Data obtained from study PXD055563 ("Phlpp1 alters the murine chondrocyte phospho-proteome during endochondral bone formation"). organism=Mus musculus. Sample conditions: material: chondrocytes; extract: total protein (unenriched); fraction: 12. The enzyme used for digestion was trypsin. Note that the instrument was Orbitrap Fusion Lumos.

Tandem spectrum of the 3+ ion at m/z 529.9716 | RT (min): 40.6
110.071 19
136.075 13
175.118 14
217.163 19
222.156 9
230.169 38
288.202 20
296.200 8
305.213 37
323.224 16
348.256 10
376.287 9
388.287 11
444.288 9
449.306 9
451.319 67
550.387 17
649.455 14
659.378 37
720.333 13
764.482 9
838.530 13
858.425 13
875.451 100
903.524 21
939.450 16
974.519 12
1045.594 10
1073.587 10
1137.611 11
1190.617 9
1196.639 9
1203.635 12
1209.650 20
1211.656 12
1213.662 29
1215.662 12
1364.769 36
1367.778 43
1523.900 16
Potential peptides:
  (+304.21)-RM(+15.99)DTDVVK(+304.21) 0.99
Modified residues: a TMTpro tag on the N-terminus, oxidation on M2 and a TMTpro tag on K8
Elemental formula: C55[13C]14H120N14[15N]4O21S
Bonds covered: 4 of 7
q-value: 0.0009
Protein's organism: Mus musculus
Residues the ladder does not order: R1-T4
Labelled peaks: 305.213 -> cleaved tag, 451.319 -> y1, 550.387 -> y2, 649.455 -> y3, 659.378 -> b3-64, 764.482 -> y4, 875.451 -> b5-64, 939.450 -> b5, 974.519 -> b6-64, 1073.587 -> b7-64